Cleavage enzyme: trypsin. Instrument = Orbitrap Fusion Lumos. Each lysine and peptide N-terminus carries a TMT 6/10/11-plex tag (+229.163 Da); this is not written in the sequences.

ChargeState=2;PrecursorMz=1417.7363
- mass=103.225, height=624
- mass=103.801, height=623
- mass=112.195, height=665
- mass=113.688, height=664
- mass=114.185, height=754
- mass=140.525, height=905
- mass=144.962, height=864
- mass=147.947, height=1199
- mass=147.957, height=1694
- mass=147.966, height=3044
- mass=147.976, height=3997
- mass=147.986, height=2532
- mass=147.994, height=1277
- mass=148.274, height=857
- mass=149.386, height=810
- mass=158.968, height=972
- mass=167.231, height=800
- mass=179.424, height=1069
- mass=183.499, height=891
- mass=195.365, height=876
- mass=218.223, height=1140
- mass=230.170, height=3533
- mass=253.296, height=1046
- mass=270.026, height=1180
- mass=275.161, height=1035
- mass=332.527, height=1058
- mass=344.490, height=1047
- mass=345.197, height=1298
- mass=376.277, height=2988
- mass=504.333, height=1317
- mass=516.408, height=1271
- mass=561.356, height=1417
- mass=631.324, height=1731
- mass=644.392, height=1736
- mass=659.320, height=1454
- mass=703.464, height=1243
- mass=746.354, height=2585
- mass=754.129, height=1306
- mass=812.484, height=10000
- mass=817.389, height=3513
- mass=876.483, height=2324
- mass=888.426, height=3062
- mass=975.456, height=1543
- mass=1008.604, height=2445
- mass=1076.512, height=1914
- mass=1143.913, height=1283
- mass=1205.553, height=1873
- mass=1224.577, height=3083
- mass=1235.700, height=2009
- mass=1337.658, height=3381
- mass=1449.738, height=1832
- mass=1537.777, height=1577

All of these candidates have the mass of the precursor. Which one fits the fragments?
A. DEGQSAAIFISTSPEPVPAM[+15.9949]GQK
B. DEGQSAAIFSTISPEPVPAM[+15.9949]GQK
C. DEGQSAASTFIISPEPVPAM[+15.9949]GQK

C = DEGQSAASTFIISPEPVPAM[+15.9949]GQK.

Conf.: 99%
Marked peaks: y1 376.277, y2 504.333, y3 561.356, y6 876.483, b1 345.197, b4 659.320, b5 746.354, b6 817.389, b7 888.426, b8 975.456, b9 1076.512, b12 1449.738, y4-CH4SO 644.392, y6-CH4SO 812.484, y8-CH4SO 1008.604, b10-H2O 1205.553, a4 631.324, whole tag 230.170